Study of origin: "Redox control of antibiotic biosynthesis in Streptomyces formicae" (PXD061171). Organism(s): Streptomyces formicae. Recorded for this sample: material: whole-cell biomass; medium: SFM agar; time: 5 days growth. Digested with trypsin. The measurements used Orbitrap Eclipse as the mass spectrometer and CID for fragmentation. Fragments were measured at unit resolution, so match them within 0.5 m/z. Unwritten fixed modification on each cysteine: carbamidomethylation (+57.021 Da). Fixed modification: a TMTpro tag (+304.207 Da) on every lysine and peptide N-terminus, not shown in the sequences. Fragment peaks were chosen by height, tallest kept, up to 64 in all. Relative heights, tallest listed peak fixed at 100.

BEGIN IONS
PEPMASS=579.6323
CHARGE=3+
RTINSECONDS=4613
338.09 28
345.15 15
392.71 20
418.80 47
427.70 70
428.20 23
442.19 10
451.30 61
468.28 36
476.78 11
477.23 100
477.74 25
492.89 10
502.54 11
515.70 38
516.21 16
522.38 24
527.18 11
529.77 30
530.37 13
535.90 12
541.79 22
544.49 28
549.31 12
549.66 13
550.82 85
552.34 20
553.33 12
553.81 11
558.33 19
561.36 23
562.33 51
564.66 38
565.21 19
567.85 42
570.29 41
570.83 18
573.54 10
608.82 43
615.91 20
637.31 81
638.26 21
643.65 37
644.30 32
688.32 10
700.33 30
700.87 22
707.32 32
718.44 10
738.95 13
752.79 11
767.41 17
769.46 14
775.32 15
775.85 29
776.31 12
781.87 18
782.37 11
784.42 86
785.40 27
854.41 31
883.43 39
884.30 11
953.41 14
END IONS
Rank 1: TETAM(ox)VFGELYR
Certainty: secure, 99%
Other possibilities: nothing close
Mods: oxidation on M5; Calculated monoisotopic mass: 1735.8776 Da; Error: -1.4 ppm; Matched intensity: 48%; Backbone bonds with an ion: 7 of 11; Precursor neutral mass: 1735.875 Da; Order not fixed by the main ion series: T1-A4, G8-E9
Fragment matches:
* 477.23 = b6++
* 784.42 = y6
* 550.82 = b7++
* 637.31 = y5
* 451.30 = y3
* 570.29 = b8-H2O++
* 883.43 = y7
* 515.70 = y8++
* 643.65 = b9++
* 468.28 = b6-H2O++
* 707.32 = b4
* 854.41 = b5
* 700.33 = b10++
* 338.09 = y2
* 785.40 = y6 13C
* 638.26 = y5 13C
* 392.71 = y6++
* 781.87 = b11++
* 953.41 = b6
* 884.30 = y7 13C
* 442.19 = y7++